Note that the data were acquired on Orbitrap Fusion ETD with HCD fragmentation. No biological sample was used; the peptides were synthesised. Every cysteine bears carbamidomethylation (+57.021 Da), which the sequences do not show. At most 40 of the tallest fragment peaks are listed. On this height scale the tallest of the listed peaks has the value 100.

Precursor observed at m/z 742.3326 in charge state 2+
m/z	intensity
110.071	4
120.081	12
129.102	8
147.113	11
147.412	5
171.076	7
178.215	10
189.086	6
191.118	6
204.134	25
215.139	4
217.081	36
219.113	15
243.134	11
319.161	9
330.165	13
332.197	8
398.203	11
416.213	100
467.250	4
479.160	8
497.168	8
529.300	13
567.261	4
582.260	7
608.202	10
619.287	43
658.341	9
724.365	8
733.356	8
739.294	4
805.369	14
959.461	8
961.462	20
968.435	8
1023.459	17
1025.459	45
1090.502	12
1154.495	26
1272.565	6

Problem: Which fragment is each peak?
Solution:
147.11 → y1+
204.13 → y2+
319.16 → y3+
416.21 → y4+
529.30 → y5+
658.34 → y6+
805.37 → y7+
968.44 → y8+
1025.46 → y9+
1154.50 → y10+
217.08 → b2+
330.17 → b3+
129.10 → y1-H2O+
398.20 → y4-H2O+
961.46 → y9-CH4SO+
1090.50 → y10-CH4SO+
189.09 → a2+
215.14 → int. IE-CO
243.13 → int. IE
497.17 → int. EGYM[Oxidation]

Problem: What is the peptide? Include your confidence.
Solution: TDIEGYM[Oxidation]ELPDGK, confident

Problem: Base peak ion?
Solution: You are looking at y4+ at m/z 416.213, which corresponds to the last 4 residues (PDGK), charge 1+.

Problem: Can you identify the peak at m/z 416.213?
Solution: At m/z 416.213: y4+, corresponding to the last 4 residues (PDGK), charge 1+.

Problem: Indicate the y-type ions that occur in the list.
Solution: y1, y2, y3, y4, y5, y6, y7, y8, y9 and y10.

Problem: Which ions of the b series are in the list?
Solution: b2 and b3.